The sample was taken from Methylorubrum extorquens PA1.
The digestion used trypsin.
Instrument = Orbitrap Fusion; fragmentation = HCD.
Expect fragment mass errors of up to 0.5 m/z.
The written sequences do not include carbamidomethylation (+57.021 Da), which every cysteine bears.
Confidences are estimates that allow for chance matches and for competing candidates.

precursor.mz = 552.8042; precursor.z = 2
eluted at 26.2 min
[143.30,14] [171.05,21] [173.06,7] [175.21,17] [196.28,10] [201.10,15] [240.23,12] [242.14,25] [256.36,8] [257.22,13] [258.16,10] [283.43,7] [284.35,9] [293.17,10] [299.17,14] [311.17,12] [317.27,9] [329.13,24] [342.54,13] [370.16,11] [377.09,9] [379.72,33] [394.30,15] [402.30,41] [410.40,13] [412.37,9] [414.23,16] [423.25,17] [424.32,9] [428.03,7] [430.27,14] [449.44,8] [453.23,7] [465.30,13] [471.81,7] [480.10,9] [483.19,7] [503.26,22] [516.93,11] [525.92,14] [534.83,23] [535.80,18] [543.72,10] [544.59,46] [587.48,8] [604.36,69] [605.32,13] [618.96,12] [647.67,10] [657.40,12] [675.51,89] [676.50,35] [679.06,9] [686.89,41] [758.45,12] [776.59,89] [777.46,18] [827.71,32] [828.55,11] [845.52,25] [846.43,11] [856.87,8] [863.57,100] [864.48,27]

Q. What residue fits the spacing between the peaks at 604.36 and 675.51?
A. Between the peaks lies a gap of 71.15, matching alanine (A), for which the residue mass is 71.04.

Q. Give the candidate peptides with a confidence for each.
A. AGISTATTGAVR (0.99)

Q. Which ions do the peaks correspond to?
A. 175.21 is y1; 402.30 is y4; 503.26 is y5; 604.36 is y6; 675.51 is y7; 776.59 is y8; 863.57 is y9; 242.14 is b3; 329.13 is b4; 430.27 is b5; 257.22 is y2-NH3; 657.40 is y7-H2O; 758.45 is y8-H2O; 845.52 is y9-H2O; 311.17 is b4-H2O; 412.37 is b5-H2O; 483.19 is b6-H2O; 543.72 is precursor-H2O++; 605.32 is y6 iso1; 676.50 is y7 iso1; 777.46 is y8 iso1; 846.43 is y9-H2O iso1; 864.48 is y9 iso1

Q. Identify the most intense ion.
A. What appears at m/z 863.57 is y9, namely the last 9 residues (STATTGAVR), charge 1+.

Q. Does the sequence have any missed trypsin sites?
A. No missed sites.

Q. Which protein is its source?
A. 2,3,4,5-tetrahydropyridine-2,6-dicarboxylate N-succinyltransferase (dapD, A9W317), residues 18 to 29.